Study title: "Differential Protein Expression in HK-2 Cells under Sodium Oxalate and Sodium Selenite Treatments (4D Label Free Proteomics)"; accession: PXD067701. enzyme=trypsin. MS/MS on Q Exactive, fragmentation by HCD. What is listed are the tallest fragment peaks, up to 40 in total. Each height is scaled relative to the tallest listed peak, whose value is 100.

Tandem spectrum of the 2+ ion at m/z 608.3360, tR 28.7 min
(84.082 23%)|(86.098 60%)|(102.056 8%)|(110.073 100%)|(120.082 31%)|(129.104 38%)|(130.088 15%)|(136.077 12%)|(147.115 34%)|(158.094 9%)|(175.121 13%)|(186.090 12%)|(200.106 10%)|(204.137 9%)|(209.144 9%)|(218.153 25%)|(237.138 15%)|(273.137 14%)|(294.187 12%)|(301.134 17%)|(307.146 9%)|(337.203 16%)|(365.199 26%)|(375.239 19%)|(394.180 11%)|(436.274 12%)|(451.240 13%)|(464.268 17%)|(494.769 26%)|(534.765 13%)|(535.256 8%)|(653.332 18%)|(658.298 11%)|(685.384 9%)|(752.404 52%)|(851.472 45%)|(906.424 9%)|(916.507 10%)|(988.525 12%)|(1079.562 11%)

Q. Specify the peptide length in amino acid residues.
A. 11 amino acid residues.

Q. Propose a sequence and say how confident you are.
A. GGIHVVYDLSR
Assignment confidence: almost certain, 99%

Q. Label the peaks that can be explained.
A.
86.098  imm. L/I
110.073  imm. H
136.077  imm. Y
158.094  y1-NH3+
175.121  y1+
209.144  internal-HV-CO
237.138  internal-HV
337.203  a4+
365.199  b4+
375.239  y3+
436.274  a5+
464.268  b5+
494.769  y8++
653.332  y5+
752.404  y6+
851.472  y7+
988.525  y8+